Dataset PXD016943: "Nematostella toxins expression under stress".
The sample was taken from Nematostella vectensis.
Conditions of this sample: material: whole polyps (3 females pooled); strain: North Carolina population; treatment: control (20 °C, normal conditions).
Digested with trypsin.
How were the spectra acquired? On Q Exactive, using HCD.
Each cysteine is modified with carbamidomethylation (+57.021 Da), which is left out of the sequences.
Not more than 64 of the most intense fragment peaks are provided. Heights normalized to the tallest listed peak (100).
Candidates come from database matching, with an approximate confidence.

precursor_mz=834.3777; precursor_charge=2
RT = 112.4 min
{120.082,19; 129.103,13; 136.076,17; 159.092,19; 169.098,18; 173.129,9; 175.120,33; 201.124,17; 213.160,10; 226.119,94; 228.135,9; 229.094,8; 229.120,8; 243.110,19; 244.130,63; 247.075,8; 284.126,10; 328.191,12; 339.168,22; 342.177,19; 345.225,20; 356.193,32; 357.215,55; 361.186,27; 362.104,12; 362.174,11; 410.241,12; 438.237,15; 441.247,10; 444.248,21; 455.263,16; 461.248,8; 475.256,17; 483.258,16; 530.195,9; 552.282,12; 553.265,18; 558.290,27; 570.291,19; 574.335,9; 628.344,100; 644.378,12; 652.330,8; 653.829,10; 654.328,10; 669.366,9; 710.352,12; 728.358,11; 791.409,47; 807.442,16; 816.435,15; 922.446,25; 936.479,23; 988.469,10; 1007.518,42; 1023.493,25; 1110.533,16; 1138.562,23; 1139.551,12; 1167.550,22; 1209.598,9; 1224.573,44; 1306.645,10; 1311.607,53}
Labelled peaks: y1 +R (175.120), y3 +GL (345.225), y6 +ALD (644.378), y7 +Y (807.442), y8 +E (936.479), y9 +A (1007.518), y10 +M (1138.562), y11 +A (1209.598), y12 +P (1306.645), y12++ (653.829), b2 +MD (247.075), b3 +D (362.104), b5 +PA (530.195), Imm-Y (136.076), y12++ isotope (654.328)
Putative peptide: MDDPAMAEYALDGLR
Match probability: 99%
Other possibilities: none
Mods: none; Elemental formula: C70H110N18O25S2; Monoisotopic mass: 1666.7331 Da; Cleavages seen: 10 of 14; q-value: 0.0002